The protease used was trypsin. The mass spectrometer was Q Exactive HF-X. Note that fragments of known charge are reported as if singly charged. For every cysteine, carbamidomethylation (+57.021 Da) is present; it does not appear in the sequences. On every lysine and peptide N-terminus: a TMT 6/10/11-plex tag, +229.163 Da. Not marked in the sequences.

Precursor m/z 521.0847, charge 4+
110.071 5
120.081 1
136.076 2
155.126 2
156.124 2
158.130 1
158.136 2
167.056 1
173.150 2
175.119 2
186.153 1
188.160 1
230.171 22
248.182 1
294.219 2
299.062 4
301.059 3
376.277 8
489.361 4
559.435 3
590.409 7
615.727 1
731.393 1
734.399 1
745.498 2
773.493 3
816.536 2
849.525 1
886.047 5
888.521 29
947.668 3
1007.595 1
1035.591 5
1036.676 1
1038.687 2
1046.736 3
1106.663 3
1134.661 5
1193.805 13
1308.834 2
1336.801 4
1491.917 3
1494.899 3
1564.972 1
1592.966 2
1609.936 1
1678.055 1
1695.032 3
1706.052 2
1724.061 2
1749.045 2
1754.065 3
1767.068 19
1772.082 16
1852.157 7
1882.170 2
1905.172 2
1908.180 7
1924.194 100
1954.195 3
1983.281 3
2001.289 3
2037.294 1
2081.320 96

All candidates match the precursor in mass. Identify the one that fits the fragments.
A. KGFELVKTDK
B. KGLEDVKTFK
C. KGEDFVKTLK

Best fit: C
Matched b and y ions: 5 for A, 4 for B and 16 for C.

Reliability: very high
Fragment ions:
376.277: y1
489.361: y2
590.409: y3
947.668: y4
1046.736: y5
1193.805: y6
1308.834: y7
1494.899: y9
294.219: b1++
773.493: b3
888.521: b4
1035.591: b5
1134.661: b6
1491.917: b7
1592.966: b8
1706.052: b9
559.435: a1
745.498: a3
1007.595: a5
1106.663: a6
1564.972: a8
1678.055: a9
2081.320: parent
120.081: immonium F
230.171: cleaved tag